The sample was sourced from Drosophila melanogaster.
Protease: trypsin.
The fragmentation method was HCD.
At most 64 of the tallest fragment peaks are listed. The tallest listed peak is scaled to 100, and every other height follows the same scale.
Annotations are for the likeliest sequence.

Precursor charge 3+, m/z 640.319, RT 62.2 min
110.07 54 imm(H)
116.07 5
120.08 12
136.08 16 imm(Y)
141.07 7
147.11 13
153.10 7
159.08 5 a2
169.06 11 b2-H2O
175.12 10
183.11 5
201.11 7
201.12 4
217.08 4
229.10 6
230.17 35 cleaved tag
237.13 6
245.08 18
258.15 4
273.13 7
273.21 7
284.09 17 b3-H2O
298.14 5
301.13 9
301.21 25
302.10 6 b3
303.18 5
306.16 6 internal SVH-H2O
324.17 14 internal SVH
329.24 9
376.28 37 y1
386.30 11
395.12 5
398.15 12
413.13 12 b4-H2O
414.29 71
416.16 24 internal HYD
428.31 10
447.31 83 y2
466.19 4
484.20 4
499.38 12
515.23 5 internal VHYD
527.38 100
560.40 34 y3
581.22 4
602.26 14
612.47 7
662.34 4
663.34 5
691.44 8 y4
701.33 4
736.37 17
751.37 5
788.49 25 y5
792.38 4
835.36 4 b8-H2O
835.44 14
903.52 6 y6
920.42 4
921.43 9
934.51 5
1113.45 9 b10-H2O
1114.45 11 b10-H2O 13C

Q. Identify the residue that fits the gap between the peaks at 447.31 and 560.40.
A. The difference is 113.09, which corresponds to leucine or isoleucine (L/I), residue mass 113.08.

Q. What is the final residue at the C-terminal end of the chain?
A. Lysine (K).

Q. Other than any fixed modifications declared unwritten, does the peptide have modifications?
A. Yes. Present: a TMT 6/10/11-plex tag on K15.

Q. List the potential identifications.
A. EGDEVSVHYDPMIAK[+229.1629]
Est. probability: 99%

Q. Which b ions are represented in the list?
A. b3.

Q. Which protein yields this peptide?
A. GM14617p (Mccc1, Q9V9T5), residues 401 to 415.

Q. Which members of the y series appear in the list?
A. y1, y2, y3, y4, y5 and y6.